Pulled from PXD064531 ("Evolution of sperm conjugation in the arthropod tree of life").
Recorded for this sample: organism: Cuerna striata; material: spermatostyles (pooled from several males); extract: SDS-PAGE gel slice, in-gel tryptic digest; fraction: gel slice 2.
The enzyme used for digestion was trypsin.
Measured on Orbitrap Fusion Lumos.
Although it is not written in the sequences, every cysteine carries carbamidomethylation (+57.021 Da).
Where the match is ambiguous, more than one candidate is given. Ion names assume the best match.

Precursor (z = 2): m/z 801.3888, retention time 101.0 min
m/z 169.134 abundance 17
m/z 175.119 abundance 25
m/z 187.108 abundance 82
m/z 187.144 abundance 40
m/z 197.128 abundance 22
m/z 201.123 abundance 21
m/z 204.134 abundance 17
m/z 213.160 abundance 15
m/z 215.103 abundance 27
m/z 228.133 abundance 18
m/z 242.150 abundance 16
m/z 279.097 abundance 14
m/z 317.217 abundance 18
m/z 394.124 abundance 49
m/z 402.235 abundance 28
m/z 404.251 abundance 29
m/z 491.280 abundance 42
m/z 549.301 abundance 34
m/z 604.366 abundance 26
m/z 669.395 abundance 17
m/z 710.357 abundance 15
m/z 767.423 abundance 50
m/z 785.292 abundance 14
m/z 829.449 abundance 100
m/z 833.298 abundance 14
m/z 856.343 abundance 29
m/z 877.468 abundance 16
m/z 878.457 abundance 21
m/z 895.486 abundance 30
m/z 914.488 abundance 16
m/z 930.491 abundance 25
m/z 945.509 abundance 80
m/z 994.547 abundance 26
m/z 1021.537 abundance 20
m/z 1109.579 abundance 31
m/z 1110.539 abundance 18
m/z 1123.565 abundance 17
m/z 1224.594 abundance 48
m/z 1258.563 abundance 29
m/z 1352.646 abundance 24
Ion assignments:
204.134 y2+
317.217 y3+
404.251 y4+
491.280 y5+
604.366 y6+
767.423 y7+
895.486 y8+
994.547 y9+
1109.579 y10+
1224.594 y11+
215.103 b2+
877.468 y8-H2O+
878.457 y8-NH3+
187.108 a2+
394.124 internal-YDD
Candidate: DVYDDVQYLSSLGK, 99%
Modifications: none | Chemical formula: C71H108N16O26 | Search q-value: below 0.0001 | From protein: Band 7 domain-containing protein (g.35391, A0A1B6FYQ0)